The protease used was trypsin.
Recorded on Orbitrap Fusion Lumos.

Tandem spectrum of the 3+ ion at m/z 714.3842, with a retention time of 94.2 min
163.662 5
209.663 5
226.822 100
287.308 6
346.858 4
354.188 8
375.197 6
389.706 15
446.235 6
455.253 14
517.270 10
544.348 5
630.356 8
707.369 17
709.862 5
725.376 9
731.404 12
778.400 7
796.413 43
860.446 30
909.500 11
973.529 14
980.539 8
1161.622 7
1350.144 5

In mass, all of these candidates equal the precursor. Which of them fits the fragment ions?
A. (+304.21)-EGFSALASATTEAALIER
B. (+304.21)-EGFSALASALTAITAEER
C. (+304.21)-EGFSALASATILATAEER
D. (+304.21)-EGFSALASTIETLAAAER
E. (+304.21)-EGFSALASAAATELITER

D, (+304.21)-EGFSALASTIETLAAAER.

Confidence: confident
Labelled peaks:
- 375.197: y3
- 446.235: y4
- 517.270: y5
- 630.356: y6
- 707.369: b4-H2O
- 725.376: b4
- 731.404: y7
- 778.400: b5-H2O
- 796.413: b5
- 860.446: y8
- 909.500: b6
- 973.529: y9
- 980.539: b7